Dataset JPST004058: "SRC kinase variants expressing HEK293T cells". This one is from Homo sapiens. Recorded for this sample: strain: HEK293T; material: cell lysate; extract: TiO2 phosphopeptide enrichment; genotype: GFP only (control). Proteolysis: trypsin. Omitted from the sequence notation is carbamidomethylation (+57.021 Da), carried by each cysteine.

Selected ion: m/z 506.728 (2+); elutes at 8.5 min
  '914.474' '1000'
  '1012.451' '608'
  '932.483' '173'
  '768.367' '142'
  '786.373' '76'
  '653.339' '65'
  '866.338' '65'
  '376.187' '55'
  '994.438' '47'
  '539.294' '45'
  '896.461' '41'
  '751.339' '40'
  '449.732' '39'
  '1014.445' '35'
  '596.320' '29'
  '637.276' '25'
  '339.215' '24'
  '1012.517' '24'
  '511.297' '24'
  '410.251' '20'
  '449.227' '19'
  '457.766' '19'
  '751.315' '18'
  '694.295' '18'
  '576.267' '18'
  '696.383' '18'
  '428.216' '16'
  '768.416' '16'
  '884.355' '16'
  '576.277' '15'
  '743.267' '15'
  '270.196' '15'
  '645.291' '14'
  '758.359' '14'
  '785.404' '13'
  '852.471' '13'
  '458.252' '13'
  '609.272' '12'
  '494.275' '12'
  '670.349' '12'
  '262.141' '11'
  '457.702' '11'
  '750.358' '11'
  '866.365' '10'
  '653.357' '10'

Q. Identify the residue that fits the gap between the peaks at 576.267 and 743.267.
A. Peak-to-peak difference 167.000; matches serine (S) with phosphorylation, residue mass 166.998.

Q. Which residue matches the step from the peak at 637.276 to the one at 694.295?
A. The peaks are 57.019 apart, matching glycine (G) with residue mass 57.021.

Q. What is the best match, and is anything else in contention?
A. RLS(ph)AEGGDK
Confidence in the match: 99%

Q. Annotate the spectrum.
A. 262.141 [y2], 270.196 [b2], 339.215 [b3-H3PO4], 376.187 [y4], 410.251 [b4-H3PO4], 539.294 [b5-H3PO4], 576.267 [y6], 596.320 [b6-H3PO4], 637.276 [b5], 645.291 [y7-H3PO4], 653.339 [b7-H3PO4], 694.295 [b6], 743.267 [y7], 751.315 [b7], 758.359 [y8-H3PO4], 768.367 [b8-H3PO4], 866.338 [b8], 1012.451 [parent]

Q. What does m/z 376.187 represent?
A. What appears at m/z 376.187 is y4, namely the last 4 residues (GGDK), charge 1+.